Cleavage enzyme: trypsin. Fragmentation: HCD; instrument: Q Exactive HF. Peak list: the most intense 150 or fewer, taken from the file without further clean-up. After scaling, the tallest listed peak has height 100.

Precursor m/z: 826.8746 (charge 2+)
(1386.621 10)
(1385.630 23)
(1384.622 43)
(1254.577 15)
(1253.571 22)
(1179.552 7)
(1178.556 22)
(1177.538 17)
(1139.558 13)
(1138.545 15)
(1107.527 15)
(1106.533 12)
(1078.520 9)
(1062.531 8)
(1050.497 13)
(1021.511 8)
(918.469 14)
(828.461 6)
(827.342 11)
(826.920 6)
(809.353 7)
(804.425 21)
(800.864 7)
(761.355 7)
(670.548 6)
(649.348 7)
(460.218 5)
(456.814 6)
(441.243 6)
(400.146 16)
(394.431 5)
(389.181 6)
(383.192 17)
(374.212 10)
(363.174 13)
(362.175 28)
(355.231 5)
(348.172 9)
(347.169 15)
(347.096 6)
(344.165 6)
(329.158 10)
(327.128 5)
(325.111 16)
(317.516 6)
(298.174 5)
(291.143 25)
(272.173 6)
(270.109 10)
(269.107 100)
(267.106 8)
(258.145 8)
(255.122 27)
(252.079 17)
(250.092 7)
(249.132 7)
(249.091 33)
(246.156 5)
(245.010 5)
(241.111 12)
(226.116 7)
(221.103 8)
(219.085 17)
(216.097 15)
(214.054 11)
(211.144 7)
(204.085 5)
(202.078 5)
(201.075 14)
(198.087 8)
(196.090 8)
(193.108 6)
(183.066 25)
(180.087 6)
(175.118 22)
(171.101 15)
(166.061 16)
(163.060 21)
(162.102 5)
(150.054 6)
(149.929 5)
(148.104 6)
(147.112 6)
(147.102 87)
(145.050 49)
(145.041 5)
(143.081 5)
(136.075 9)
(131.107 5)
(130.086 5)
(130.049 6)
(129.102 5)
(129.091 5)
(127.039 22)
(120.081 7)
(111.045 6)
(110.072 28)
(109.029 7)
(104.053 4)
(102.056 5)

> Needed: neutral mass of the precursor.
1651.735 Da = 2 × (m/z − 1.00728).

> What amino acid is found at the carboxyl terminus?
That is arginine (R).

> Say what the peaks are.
104.053 = imm M, 110.072 = imm H, 136.075 = imm Y, 175.118 = y(1), 241.111 = a(2), 269.107 = b(2), 270.109 = b(2) iso1, 374.212 = y(3), 400.146 = b(3), 761.355 = y(13)²⁺, 804.425 = y(7), 918.469 = y(8), 1138.545 = y(10), 1139.558 = y(10) iso1, 1253.571 = y(11), 1254.577 = y(11) iso1, 1384.622 = y(12), 1385.630 = y(12) iso1

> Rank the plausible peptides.
MHMDGYNPYAVAQR
Reliability: 0.99
Competing matches: none in contention

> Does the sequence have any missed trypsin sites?
Zero missed sites.